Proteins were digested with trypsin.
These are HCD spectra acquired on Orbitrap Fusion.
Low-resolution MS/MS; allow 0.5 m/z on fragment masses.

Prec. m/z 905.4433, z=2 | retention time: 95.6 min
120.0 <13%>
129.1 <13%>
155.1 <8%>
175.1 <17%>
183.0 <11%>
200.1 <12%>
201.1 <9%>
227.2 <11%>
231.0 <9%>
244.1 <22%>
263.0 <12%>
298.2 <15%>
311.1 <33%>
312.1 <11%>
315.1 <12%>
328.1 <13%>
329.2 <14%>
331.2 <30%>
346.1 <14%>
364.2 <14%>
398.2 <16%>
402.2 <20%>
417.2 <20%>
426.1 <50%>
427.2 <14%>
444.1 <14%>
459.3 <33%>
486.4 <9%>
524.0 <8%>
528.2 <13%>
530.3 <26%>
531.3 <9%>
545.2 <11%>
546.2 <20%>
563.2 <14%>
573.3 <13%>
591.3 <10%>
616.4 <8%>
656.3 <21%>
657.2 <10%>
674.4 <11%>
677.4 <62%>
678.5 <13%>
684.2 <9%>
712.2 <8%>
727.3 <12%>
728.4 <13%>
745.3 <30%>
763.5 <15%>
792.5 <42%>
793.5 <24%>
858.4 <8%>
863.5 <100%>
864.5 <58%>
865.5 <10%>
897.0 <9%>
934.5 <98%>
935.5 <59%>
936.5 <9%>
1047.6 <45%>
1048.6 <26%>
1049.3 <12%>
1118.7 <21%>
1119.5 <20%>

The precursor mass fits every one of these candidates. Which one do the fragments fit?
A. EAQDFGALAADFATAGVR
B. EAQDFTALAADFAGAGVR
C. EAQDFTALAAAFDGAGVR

Candidate B: EAQDFTALAADFAGAGVR.

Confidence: 99%
Peaks accounted for: 863.5 = y9+ | 934.5 = y10+ | 677.4 = y7+ | 935.5 = y10+ isotope | 864.5 = y9+ isotope | 426.1 = b4-H2O+ | 1047.6 = y11+ | 792.5 = y8+ | 311.1 = b3-H2O+ | 459.3 = y5+ | 331.2 = y3+ | 745.3 = b7-H2O+ | 530.3 = y6+ | 1048.6 = y11+ isotope | 793.5 = y8+ isotope | 1118.7 = y12+ | 402.2 = y4+ | 175.1 = y1+ | 763.5 = b7+ | 563.2 = a5+ | 329.2 = b3+ | 444.1 = b4+ | 120.0 = Imm-F | 573.3 = b5-H2O+ | 678.5 = y7+ isotope | 183.0 = b2-H2O+ | 674.4 = b6-H2O+ | 591.3 = b5+ | 531.3 = y6+ isotope | 858.4 = b8-H2O+